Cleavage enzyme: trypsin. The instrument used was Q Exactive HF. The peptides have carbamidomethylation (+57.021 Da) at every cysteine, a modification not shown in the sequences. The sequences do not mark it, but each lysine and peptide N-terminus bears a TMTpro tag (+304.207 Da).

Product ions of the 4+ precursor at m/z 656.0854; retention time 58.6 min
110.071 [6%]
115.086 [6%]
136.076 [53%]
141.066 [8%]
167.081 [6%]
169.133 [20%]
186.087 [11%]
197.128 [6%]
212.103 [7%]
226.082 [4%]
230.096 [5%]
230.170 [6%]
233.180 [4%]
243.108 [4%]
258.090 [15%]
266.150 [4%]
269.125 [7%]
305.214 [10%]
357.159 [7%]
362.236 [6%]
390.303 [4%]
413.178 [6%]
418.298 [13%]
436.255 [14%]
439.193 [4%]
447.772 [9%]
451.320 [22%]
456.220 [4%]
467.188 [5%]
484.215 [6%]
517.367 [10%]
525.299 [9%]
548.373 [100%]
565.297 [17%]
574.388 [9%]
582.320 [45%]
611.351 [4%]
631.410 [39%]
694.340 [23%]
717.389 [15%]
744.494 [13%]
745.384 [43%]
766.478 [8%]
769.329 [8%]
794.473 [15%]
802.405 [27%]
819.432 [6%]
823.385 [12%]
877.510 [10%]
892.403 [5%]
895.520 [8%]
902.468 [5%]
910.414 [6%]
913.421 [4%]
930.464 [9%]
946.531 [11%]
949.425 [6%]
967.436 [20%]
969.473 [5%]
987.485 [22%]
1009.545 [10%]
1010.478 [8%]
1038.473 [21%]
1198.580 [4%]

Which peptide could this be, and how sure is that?
MEEESGAPCVPSGNGAPVPK
Reliability: 0.99

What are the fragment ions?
{"int(NGA)": 243.108, "whole tag": 305.214, "int(PCV)": 357.159, "int(PSGNG)": 413.178, "b1+": 436.255, "y1+": 451.320, "int(PSGNGA)": 484.215, "y2+": 548.373, "b2+": 565.297, "b3+": 694.340, "y4+": 744.494, "y14-NH3++": 819.432, "b4+": 823.385, "b5-H2O+": 892.403, "b5+": 910.414, "b6-H2O+": 949.425, "b6+": 967.436, "a7+": 1010.478, "b7+": 1038.473}

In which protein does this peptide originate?
Heterogeneous nuclear ribonucleoprotein M (Hnrnpm, Q62826), residues 18 to 37.

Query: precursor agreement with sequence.
With a calculated m/z of 656.0853, the error comes to +0.1 ppm.